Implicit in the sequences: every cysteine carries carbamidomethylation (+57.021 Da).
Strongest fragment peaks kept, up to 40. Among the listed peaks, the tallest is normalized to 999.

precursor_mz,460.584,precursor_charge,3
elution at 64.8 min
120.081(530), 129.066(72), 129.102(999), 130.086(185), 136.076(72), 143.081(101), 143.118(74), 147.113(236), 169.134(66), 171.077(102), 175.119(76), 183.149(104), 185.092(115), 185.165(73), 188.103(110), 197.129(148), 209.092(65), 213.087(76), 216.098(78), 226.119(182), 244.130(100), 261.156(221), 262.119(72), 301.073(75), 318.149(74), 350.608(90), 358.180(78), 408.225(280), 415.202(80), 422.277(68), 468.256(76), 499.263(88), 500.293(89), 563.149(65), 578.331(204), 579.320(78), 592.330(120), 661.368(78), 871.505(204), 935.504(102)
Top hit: NTTKPLM[Oxidation]GIFNK (prob. 0.99)
Modified residues: oxidation on M7
Bonds covered: 6 of 11
Measured neutral mass: 1378.730 Da
Order not shown by the fragments: N1-T2, T3-K4, P5-M7, G8-I9
Peaks accounted for:
- 129.10: y1-H2O
- 120.08: imm(F)
- 408.23: y3
- 147.11: y1
- 261.16: y2
- 871.51: y8-CH4SO
- 578.33: y5
- 130.09: y1-NH3
- 188.10: a2
- 935.50: y8
- 244.13: y2-NH3
- 415.20: internal-PLM[Oxidation]G
- 216.10: b2
- 358.18: internal-PLM[Oxidation]
- 661.37: y6-CH4SO
- 468.26: y8++
- 318.15: internal-LM[Oxidation]G

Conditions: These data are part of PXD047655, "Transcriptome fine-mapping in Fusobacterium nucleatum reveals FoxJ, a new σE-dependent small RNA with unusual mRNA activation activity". Derived from Fusobacterium nucleatum subsp. nucleatum ATCC 23726. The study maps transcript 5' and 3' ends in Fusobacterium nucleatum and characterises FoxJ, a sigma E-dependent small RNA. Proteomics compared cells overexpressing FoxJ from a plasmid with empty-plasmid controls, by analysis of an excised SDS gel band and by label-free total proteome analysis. Sample details: strain: ATCC 23726; material: cells; genome: NZ_CP028109.1. The proteins had been digested by trypsin. The instrument was Orbitrap Fusion, and the fragmentation method was HCD.